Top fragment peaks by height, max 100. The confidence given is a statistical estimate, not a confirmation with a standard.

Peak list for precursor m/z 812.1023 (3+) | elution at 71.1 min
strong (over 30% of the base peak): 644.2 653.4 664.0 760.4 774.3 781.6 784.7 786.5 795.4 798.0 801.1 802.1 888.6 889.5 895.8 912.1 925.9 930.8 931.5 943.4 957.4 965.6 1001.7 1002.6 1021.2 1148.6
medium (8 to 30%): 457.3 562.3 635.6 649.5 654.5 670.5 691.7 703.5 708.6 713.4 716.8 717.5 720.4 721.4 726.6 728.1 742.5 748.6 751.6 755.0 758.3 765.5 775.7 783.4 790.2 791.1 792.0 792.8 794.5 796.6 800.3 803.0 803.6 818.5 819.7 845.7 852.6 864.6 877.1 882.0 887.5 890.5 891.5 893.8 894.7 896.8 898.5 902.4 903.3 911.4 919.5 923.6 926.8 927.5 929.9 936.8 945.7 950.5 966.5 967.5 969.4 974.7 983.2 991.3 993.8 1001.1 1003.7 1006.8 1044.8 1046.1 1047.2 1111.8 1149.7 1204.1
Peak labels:
ion	m/z
y5	649.5
y6 +A	720.4
y8 +AP	888.6
y9 +L	1001.7
y10 +F	1148.6
b4	457.3
b6 +PV	653.4
b7 +K	781.6
b11^2+	644.2
b12^2+ +F	717.5
b16^2+	893.8
b13^2+ or y20^3+	774.3
b6 iso1	654.5
y8 iso1	889.5
y10 iso1	1149.7
Rank 1: [Carbamidomethyl]-GVSRPVKYVNEFLAPALC[Carbamidomethyl]TQK
Probability: 0.35
Neutral mass: 2433.285 Da

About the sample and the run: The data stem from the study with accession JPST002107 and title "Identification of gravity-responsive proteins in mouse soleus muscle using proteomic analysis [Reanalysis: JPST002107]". The biological source of the sample is Mus musculus. Proteomic study of mouse soleus muscle under altered gravity (spaceflight, hypergravity and hindlimb unloading) to find gravity-responsive proteins linked to muscle and bone loss. Muscles from male C57BL/6J mice were analysed against matched controls, and soluble and insoluble protein fractions appear to have been measured separately. Sample details: strain: C57BL/6J; material: soleus muscle; treatment: hypergravity. Proteolysis: trypsin. The peptides were measured on LTQ Orbitrap Elite. Fragment tolerance: 0.5 m/z.